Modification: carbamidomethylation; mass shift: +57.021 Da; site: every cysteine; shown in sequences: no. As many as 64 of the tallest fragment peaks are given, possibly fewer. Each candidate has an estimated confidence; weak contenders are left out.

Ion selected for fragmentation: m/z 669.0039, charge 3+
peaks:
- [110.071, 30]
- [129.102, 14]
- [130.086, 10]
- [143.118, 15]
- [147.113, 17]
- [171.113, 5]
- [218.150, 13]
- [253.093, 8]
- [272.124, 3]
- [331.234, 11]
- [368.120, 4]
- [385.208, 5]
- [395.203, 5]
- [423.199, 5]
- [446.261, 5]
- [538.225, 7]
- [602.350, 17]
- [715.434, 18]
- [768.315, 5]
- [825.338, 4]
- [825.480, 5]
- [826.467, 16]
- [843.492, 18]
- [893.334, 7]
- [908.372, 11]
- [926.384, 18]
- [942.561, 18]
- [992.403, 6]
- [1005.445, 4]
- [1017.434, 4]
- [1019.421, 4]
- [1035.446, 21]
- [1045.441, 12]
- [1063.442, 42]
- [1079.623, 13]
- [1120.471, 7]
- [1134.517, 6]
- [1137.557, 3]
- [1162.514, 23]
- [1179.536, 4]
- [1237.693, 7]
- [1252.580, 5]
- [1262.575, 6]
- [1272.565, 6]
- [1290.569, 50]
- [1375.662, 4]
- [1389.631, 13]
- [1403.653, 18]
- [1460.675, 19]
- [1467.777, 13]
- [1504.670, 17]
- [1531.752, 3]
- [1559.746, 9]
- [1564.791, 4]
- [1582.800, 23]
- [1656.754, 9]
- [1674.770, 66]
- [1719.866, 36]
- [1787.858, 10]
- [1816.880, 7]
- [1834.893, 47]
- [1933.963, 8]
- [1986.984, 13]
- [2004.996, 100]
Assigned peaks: 147.11 -> y1 +K, 218.15 -> y2 +A, 331.23 -> y3 +L, 446.26 -> y4 +D, 602.35 -> y6 +GV, 715.43 -> y7 +I, 843.49 -> y8 +Q, 942.56 -> y9 +V, 1079.62 -> y10 +H, 1237.69 -> y12 +GT, 1467.78 -> y14 +TE, 1582.80 -> y15 +D, 1719.87 -> y16 +H, 1834.89 -> y17 +D, 1933.96 -> y18 +V, 171.11 -> b2 +AV, 423.20 -> b4 +DH, 538.23 -> b5 +D, 768.32 -> b7 +TE, 825.34 -> b8 +G, 926.38 -> b9 +T, 1063.44 -> b10 +H, 1162.51 -> b11 +V, 1290.57 -> b12 +Q, 1403.65 -> b13 +I, 1460.68 -> b14 +G, 1559.75 -> b15 +V, 1674.77 -> b16 +D, 1787.86 -> b17 +L, 129.10 -> y1-18, 130.09 -> y1-17, 825.48 -> y8-18, 826.47 -> y8-17, 1564.79 -> y15-18, 1816.88 -> y17-18, 908.37 -> b9-18, 1045.44 -> b10-18, 1272.57 -> b12-18, 1656.75 -> b16-18, 143.12 -> a2, 395.20 -> a4, 1035.45 -> a10, 1134.52 -> a11, 1262.58 -> a12, 1375.66 -> a13, 1531.75 -> a15, 2005.00 -> prec, 253.09 -> internal DH, 272.12 -> internal GVD, 368.12 -> internal DHD, 385.21 -> internal IGVD, 110.07 -> imm. H
Candidate sequences:
  AVDHDTEGTHVQIGVDLAK, probability 99%
Mods: none
Formula: C85H137N25O31
Error: -0.7 ppm
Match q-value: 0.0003
Measured neutral mass: 2003.990 Da
Residues whose order the peaks leave open: T6-E7

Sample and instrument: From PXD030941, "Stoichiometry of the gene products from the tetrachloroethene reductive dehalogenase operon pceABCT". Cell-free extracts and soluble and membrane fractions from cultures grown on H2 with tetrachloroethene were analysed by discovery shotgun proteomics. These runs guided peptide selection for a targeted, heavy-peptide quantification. Cleavage enzyme: trypsin. Instrument for these spectra: Orbitrap Exploris 480.